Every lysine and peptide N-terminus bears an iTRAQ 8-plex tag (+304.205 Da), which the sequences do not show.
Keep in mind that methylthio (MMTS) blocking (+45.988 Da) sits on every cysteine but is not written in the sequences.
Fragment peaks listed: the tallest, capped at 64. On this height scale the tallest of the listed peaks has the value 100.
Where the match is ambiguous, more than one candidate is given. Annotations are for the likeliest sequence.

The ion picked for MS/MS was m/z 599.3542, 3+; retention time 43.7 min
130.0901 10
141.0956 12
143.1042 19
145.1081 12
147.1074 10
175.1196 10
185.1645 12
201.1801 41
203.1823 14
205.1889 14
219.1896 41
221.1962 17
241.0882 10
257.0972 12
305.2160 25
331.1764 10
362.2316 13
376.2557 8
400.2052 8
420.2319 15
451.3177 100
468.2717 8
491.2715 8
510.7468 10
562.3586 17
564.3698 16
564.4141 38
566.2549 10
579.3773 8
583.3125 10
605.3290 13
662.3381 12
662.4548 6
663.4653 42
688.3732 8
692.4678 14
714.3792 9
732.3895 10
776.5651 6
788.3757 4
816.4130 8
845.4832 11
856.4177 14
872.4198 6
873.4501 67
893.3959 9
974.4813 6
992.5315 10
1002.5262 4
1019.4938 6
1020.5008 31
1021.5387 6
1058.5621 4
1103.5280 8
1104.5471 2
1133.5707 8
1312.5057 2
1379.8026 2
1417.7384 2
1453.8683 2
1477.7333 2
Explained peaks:
451.3177: y1 +K
663.4653: y3 +VL
776.5651: y4 +I
362.2316: b1 +G
491.2715: b2 +E
605.3290: b3 +N
662.3381: b4 +G
816.4130: b6 +PG
873.4501: b7 +G
1020.5008: b8 +F
1133.5707: b9 +I
856.4177: b7-NH3
Best candidate: GENGPGGFIVLK - 0.99
Modifications: only the fixed ones | Elemental formula: C68[13C]14H134N20[15N]2O22 | Monoisotopic mass: 1795.0453 Da | Precursor mass error: -2.5 ppm | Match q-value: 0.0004 | Protein: StAR-related lipid transfer protein 3 (STARD3, Q14849) | Position in protein: 381-392 | Protein's organism: Homo sapiens | Measured neutral mass: 1795.041 Da

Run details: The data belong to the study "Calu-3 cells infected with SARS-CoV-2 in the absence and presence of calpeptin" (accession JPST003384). Biological source: Homo sapiens. Experimental condition: strain: Calu-3; material: cells. Digestion was done with trypsin. Which instrument? TripleTOF 5600.